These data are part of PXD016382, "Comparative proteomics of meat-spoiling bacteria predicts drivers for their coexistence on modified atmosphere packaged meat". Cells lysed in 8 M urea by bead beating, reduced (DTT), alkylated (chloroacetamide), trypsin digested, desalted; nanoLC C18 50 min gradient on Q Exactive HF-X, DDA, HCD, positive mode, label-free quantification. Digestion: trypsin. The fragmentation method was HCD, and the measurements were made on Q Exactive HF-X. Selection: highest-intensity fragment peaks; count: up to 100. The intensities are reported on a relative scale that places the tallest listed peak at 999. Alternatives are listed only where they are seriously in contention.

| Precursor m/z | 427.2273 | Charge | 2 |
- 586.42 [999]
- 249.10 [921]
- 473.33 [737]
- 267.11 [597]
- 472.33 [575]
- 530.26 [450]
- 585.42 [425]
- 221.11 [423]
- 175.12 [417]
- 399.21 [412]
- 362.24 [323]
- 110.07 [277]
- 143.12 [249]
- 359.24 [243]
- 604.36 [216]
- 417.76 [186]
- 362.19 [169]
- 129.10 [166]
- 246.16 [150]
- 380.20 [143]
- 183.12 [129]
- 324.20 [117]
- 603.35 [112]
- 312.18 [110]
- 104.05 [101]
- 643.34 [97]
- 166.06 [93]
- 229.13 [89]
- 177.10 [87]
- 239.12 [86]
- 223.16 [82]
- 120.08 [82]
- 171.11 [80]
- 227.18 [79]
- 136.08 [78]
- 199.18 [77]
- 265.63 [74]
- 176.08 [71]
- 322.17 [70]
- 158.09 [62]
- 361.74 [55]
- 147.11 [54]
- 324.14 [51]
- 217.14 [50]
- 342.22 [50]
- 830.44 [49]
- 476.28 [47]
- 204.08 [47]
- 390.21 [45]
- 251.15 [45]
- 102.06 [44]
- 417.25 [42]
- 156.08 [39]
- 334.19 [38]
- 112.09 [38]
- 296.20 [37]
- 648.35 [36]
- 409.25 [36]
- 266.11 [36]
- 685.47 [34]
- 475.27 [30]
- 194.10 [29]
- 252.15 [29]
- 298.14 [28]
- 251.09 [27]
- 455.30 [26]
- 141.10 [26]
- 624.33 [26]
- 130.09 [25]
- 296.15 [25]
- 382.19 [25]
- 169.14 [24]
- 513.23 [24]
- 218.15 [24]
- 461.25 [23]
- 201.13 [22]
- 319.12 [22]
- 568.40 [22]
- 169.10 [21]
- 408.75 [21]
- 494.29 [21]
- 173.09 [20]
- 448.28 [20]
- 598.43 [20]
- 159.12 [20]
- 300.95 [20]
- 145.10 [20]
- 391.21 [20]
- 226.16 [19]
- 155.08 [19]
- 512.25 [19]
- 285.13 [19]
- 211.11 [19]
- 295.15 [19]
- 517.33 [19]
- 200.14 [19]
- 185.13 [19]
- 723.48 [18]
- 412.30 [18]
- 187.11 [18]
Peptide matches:
  (pyro)-QVIMSHR, 99%
Molecular formula: C36H60N12O10S
Order not shown by the fragments: Q1-V2
Peak labels: Imm-M = 104.05 | Imm-H = 110.07 | Imm-R-17 = 112.09 | y1-17 = 158.09 | y1 = 175.12 | a2 = 183.12 | b2 = 211.11 | y4^2 = 265.63 | a3 = 296.20 | y2 = 312.18 | y5^2 = 322.17 | b3 = 324.20 | y3 = 399.21 | y4-18 = 512.25 | y4-17 = 513.23 | y4 = 530.26 | y5 = 643.34
Another precursor seems to contribute: EHILLAR (2+, m/z 426.26): y2 = 246.16 | b2 = 267.11 | y3 = 359.24 | b3 = 380.20 | y4 = 472.33 | y5 = 585.42